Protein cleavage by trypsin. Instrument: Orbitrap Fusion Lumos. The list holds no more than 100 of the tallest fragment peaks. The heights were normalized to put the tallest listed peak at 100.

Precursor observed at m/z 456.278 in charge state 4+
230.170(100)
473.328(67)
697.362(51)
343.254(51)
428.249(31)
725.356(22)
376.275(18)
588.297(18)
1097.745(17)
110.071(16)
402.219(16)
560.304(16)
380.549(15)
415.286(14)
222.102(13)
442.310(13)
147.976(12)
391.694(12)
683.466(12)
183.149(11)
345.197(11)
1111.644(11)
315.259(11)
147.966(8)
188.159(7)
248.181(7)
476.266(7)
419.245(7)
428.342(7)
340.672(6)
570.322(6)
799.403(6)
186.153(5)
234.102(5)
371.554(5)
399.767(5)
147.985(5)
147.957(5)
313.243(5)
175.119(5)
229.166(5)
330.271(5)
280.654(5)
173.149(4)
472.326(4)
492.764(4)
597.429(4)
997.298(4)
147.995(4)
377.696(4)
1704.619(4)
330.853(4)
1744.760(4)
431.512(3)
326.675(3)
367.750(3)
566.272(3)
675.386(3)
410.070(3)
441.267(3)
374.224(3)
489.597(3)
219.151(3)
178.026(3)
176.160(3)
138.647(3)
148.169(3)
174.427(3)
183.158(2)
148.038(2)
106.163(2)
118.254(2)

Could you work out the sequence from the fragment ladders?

A neutral mass of 1821.083 Da follows from the precursor at m/z 456.278 with charge 4+.

y series from the C-terminal end, starting value H2O + H+ (19.018):
y1 376.275: +357.257 = K(+229.16)
y2 473.328: +97.053 = P
y4 683.466: +210.138 = possibly L/I + P (order not shown)
y6 1097.745: +414.279 = possibly G + K(+229.16) (order not shown)
Difference between MH+ and the last y ion: 724.35 = an unassigned stretch

Take a proton (1.007) as the start and read the b series from the N-terminus:
b1 345.197: +344.190 = D with the terminal +229.16
b2 402.219: +57.022 = G
b3 588.297: +186.078 = W
b4 725.356: +137.059 = H

The steps fix (+229.16)-DGWH[gap 414.279][gap 210.138]PK(+229.16), where a mass stands for residues that they leave open.

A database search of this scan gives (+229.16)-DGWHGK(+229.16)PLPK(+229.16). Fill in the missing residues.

414.279: GK(+229.16), 414.279 by calculation
210.138: PL, 210.137 by calculation
Whole peptide: calculated 1821.087 Da, measured 1821.083.

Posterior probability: 99%
Matched peaks: 110.071 is imm(H), 230.170 is whole tag, 345.197 is b1, 374.224 is a2, 376.275 is y1, 380.549 is b6³⁺, 391.694 is b5²⁺, 402.219 is b2, 473.328 is y2, 560.304 is a3, 570.322 is b6²⁺, 588.297 is b3, 675.386 is b8²⁺, 683.466 is y4, 697.362 is a4, 725.356 is b4, 1097.745 is y6